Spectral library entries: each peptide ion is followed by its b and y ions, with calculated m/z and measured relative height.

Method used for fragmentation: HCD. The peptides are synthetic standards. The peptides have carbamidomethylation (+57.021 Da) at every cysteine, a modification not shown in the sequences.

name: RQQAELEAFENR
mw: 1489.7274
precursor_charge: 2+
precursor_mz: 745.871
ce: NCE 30
peaks:
  - mass: 175.119
    h: 38
    ann: "y1"
  - mass: 289.162
    h: 100
    ann: "y2"
  - mass: 428.220
    h: 5
    ann: "b7++"
  - mass: 463.738
    h: 10
    ann: "b8++"
  - mass: 484.263
    h: 5
    ann: "b4"
  - mass: 613.305
    h: 24
    ann: "b5"
  - mass: 636.310
    h: 48
    ann: "y5"
  - mass: 658.815
    h: 5
    ann: "b11++"
  - mass: 726.389
    h: 14
    ann: "b6"
  - mass: 765.353
    h: 10
    ann: "y6"
  - mass: 855.432
    h: 62
    ann: "b7"
  - mass: 878.437
    h: 24
    ann: "y7"
  - mass: 926.469
    h: 29
    ann: "b8"
  - mass: 1073.537
    h: 29
    ann: "b9"
  - mass: 1078.516
    h: 10
    ann: "y9"
  - mass: 1202.580
    h: 86
    ann: "b10"
  - mass: 1206.575
    h: 14
    ann: "y10"
  - mass: 1316.623
    h: 24
    ann: "b11"
  - mass: 1334.634
    h: 38
    ann: "y11"

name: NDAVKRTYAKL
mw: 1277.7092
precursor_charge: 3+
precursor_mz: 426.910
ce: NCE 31
peaks:
  - mass: 132.102
    h: 34
    ann: "y1"
  - mass: 230.077
    h: 41
    ann: "b2"
  - mass: 260.197
    h: 27
    ann: "y2"
  - mass: 301.114
    h: 19
    ann: "b3"
  - mass: 331.234
    h: 10
    ann: "y3"
  - mass: 376.227
    h: 14
    ann: "y6++"
  - mass: 440.274
    h: 22
    ann: "y7++"
  - mass: 489.808
    h: 37
    ann: "y8++"
  - mass: 494.297
    h: 6
    ann: "y4"
  - mass: 510.267
    h: 7
    ann: "b9++"
  - mass: 525.327
    h: 97
    ann: "y9++"
  - mass: 574.315
    h: 34
    ann: "b10++"
  - mass: 582.840
    h: 100
    ann: "y10++"
  - mass: 595.345
    h: 7
    ann: "y5"
  - mass: 751.446
    h: 4
    ann: "y6"
  - mass: 879.541
    h: 5
    ann: "y7"
  - mass: 1019.527
    h: 5
    ann: "b9"

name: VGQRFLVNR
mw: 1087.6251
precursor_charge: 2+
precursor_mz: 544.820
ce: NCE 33
peaks:
  - mass: 157.097
    h: 15
    ann: "b2"
  - mass: 175.119
    h: 100
    ann: "y1"
  - mass: 221.132
    h: 3
    ann: "b4++"
  - mass: 285.156
    h: 9
    ann: "b3"
  - mass: 289.162
    h: 18
    ann: "y2"
  - mass: 351.208
    h: 4
    ann: "b6++"
  - mass: 388.230
    h: 25
    ann: "y3"
  - mass: 402.746
    h: 6
    ann: "y6++"
  - mass: 441.257
    h: 22
    ann: "b4"
  - mass: 457.764
    h: 3
    ann: "b8++"
  - mass: 466.775
    h: 9
    ann: "y7++"
  - mass: 495.286
    h: 12
    ann: "y8++"
  - mass: 501.314
    h: 31
    ann: "y4"
  - mass: 588.325
    h: 8
    ann: "b5"
  - mass: 648.383
    h: 74
    ann: "y5"
  - mass: 701.409
    h: 39
    ann: "b6"
  - mass: 800.478
    h: 47
    ann: "b7"
  - mass: 914.521
    h: 57
    ann: "b8"
  - mass: 932.542
    h: 32
    ann: "y7"

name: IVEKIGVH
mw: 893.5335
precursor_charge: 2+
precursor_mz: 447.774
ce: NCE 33
peaks:
  - mass: 156.077
    h: 100
    ann: "y1"
  - mass: 213.160
    h: 16
    ann: "b2"
  - mass: 255.145
    h: 6
    ann: "y2"
  - mass: 312.167
    h: 15
    ann: "y3"
  - mass: 341.698
    h: 4
    ann: "y6++"
  - mass: 391.232
    h: 8
    ann: "y7++"
  - mass: 425.251
    h: 16
    ann: "y4"
  - mass: 553.346
    h: 15
    ann: "y5"
  - mass: 682.388
    h: 38
    ann: "y6"
  - mass: 781.457
    h: 21
    ann: "y7"

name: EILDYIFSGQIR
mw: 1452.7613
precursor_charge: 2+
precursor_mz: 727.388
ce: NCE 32
peaks:
  - mass: 175.119
    h: 8
    ann: "y1"
  - mass: 243.134
    h: 36
    ann: "b2"
  - mass: 288.203
    h: 4
    ann: "y2"
  - mass: 356.218
    h: 3
    ann: "b3"
  - mass: 416.262
    h: 2
    ann: "y3"
  - mass: 471.245
    h: 10
    ann: "b4"
  - mass: 473.283
    h: 16
    ann: "y4"
  - mass: 560.315
    h: 35
    ann: "y5"
  - mass: 634.308
    h: 7
    ann: "b5"
  - mass: 707.383
    h: 100
    ann: "y6"
  - mass: 820.468
    h: 54
    ann: "y7"
  - mass: 983.531
    h: 34
    ann: "y8"
  - mass: 1098.558
    h: 40
    ann: "y9"
  - mass: 1211.642
    h: 29
    ann: "y10"

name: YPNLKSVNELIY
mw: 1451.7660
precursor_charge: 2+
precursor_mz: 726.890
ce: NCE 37
peaks:
  - mass: 182.081
    h: 100
    ann: "y1"
  - mass: 261.123
    h: 43
    ann: "b2"
  - mass: 295.165
    h: 47
    ann: "y2"
  - mass: 375.166
    h: 49
    ann: "b3"
  - mass: 458.748
    h: 6
    ann: "b8++"
  - mass: 488.250
    h: 51
    ann: "b4"
  - mass: 523.269
    h: 28
    ann: "b9++"
  - mass: 579.811
    h: 15
    ann: "b10++"
  - mass: 616.345
    h: 34
    ann: "b5"
  - mass: 703.377
    h: 19
    ann: "b6"
  - mass: 802.446
    h: 11
    ann: "b7"
  - mass: 916.489
    h: 34
    ann: "b8"
  - mass: 1045.531
    h: 74
    ann: "b9"
  - mass: 1158.615
    h: 34
    ann: "b10"

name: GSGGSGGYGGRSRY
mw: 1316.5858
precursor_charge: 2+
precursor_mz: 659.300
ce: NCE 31
peaks:
  - mass: 145.061
    h: 14
    ann: "b2"
  - mass: 182.081
    h: 7
    ann: "y1"
  - mass: 202.082
    h: 10
    ann: "b3"
  - mass: 259.104
    h: 21
    ann: "b4"
  - mass: 338.182
    h: 7
    ann: "y2"
  - mass: 346.136
    h: 10
    ann: "b5"
  - mass: 403.157
    h: 7
    ann: "b6"
  - mass: 425.214
    h: 24
    ann: "y3"
  - mass: 458.225
    h: 3
    ann: "y8++"
  - mass: 486.736
    h: 14
    ann: "y9++"
  - mass: 530.252
    h: 10
    ann: "y10++"
  - mass: 558.763
    h: 10
    ann: "y11++"
  - mass: 568.763
    h: 100
    ann: "b13++"
  - mass: 587.273
    h: 28
    ann: "y12++"
  - mass: 623.242
    h: 7
    ann: "b8"
  - mass: 630.789
    h: 14
    ann: "y13++"
  - mass: 695.358
    h: 7
    ann: "y6"
  - mass: 893.386
    h: 10
    ann: "b11"
  - mass: 972.465
    h: 3
    ann: "y9"

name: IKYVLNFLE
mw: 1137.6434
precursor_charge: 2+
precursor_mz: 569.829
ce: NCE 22
peaks:
  - mass: 148.060
    h: 72
    ann: "y1"
  - mass: 242.186
    h: 18
    ann: "b2"
  - mass: 261.145
    h: 40
    ann: "y2"
  - mass: 366.226
    h: 2
    ann: "b6++"
  - mass: 405.250
    h: 5
    ann: "b3"
  - mass: 408.213
    h: 21
    ann: "y3"
  - mass: 439.760
    h: 34
    ann: "b7++"
  - mass: 496.302
    h: 20
    ann: "b8++"
  - mass: 504.318
    h: 30
    ann: "b4"
  - mass: 522.256
    h: 25
    ann: "y4"
  - mass: 617.402
    h: 33
    ann: "b5"
  - mass: 635.340
    h: 27
    ann: "y5"
  - mass: 731.445
    h: 22
    ann: "b6"
  - mass: 734.408
    h: 4
    ann: "y6"
  - mass: 878.513
    h: 100
    ann: "b7"
  - mass: 897.472
    h: 18
    ann: "y7"
  - mass: 991.598
    h: 65
    ann: "b8"
  - mass: 1025.567
    h: 8
    ann: "y8"

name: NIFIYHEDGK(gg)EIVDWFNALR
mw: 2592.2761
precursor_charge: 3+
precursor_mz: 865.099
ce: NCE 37
peaks:
  - mass: 175.119
    h: 30
    ann: "y1"
  - mass: 228.134
    h: 47
    ann: "b2"
  - mass: 359.240
    h: 5
    ann: "y3"
  - mass: 375.203
    h: 32
    ann: "b3"
  - mass: 473.283
    h: 14
    ann: "y4"
  - mass: 620.352
    h: 37
    ann: "y5"
  - mass: 806.431
    h: 100
    ann: "y6"
  - mass: 921.458
    h: 84
    ann: "y7"
  - mass: 971.974
    h: 15
    ann: "y15++"
  - mass: 1020.526
    h: 85
    ann: "y8"
  - mass: 1133.610
    h: 28
    ann: "y9"
  - mass: 1262.653
    h: 25
    ann: "y10"
  - mass: 1331.638
    h: 7
    ann: "b10"
  - mass: 1561.812
    h: 9
    ann: "y12"
  - mass: 1676.839
    h: 7
    ann: "y13"
  - mass: 1805.882
    h: 7
    ann: "y14"

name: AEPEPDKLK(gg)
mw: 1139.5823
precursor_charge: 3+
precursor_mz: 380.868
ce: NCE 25
peaks:
  - mass: 201.087
    h: 37
    ann: "b2"
  - mass: 261.156
    h: 7
    ann: "y1"
  - mass: 357.711
    h: 21
    ann: "y5++"
  - mass: 374.240
    h: 7
    ann: "y2"
  - mass: 470.759
    h: 19
    ann: "y7++"
  - mass: 502.335
    h: 5
    ann: "y3"
  - mass: 617.362
    h: 5
    ann: "y4"
  - mass: 714.414
    h: 100
    ann: "y5"
  - mass: 843.457
    h: 6
    ann: "y6"

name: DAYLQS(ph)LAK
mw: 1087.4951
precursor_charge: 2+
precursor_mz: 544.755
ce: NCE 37
peaks:
  - mass: 147.113
    h: 100
    ann: "y1"
  - mass: 187.071
    h: 41
    ann: "b2"
  - mass: 218.150
    h: 25
    ann: "y2"
  - mass: 331.234
    h: 30
    ann: "y3"
  - mass: 350.135
    h: 25
    ann: "b3"
  - mass: 498.232
    h: 8
    ann: "y4"
  - mass: 739.375
    h: 27
    ann: "y6"
  - mass: 902.438
    h: 8
    ann: "y7"